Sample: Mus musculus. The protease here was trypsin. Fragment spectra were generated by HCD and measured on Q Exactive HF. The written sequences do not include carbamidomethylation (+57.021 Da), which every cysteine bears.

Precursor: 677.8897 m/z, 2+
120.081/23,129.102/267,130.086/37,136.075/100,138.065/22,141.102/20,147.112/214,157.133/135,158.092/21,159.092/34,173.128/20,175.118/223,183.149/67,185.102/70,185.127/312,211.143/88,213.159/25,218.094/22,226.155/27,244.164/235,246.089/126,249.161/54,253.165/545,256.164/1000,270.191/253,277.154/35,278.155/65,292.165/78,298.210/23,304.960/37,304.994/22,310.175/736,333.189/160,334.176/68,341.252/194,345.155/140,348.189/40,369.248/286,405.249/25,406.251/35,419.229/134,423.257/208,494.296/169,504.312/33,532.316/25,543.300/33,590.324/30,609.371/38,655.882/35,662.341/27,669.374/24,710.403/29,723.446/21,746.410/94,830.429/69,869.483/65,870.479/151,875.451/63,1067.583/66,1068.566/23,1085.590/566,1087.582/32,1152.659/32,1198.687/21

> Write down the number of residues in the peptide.
Peptide length = 11 residues.

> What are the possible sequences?
IRPLETTQQIR (confident, 99%)

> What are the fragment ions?
175.118 is y(1), 746.410 is y(6), 875.451 is y(7), 1085.590 is y(9), 543.300 is y(9)++, 270.191 is b(2), 609.371 is b(5), 1067.583 is b(9), 158.092 is y(1)-NH3, 1068.566 is y(9)-NH3, 253.165 is b(2)-NH3, 669.374 is precursor-NH3++

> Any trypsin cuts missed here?
No site was missed.